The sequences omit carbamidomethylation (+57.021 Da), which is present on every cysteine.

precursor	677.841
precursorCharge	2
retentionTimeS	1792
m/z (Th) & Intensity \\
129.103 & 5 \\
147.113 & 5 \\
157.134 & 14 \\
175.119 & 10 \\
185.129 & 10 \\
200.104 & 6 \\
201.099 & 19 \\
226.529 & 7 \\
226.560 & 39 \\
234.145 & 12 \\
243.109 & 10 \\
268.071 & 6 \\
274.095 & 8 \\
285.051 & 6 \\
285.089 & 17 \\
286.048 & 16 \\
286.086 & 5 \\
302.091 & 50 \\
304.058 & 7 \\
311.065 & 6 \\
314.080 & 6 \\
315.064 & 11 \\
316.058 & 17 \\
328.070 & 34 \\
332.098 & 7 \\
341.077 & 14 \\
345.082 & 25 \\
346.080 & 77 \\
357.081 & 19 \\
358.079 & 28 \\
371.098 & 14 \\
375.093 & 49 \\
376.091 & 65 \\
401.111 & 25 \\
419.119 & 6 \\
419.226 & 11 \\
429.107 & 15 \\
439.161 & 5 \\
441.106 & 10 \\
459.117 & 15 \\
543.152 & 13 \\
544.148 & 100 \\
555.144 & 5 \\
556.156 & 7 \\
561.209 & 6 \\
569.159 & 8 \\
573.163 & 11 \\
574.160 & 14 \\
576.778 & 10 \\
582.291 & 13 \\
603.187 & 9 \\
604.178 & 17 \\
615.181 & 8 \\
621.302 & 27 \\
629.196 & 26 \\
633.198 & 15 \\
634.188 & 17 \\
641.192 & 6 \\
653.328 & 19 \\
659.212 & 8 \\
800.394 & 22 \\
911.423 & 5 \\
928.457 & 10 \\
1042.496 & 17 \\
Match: LAQNQFAYNASK
ID confidence: 99%
Also possible: none
Mods: none
Molecular formula: C60H91N17O19
Calculated monoisotopic mass: 1353.6677 Da
Cleavages seen: 10 of 11
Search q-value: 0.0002
Stretches of unproven order: N9-A10
Explained peaks: y1-H2O = 129.103, y1 = 147.113, a2 = 157.134, b2 = 185.129, y2 = 234.145, y4 = 419.226, y10-H2O 2+ = 576.778, y5 = 582.291, y11 2+ = 621.302, y6 = 653.328, y7 = 800.394, y8-NH3 = 911.423, y8 = 928.457, y9 = 1042.496

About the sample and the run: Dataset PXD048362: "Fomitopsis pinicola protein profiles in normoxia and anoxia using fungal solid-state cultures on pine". The sample analysed here came from Fomitopsis pinicola. Shotgun proteomics compared the brown-rot fungus Fomitopsis pinicola grown in solid-state culture on pine wood under normoxia (air) and anoxia (nitrogen). The aim was to characterise the molecular changes, including wood-degrading enzymes, induced by each atmosphere. Enzyme: trypsin. These spectra were measured on Orbitrap Exploris 480.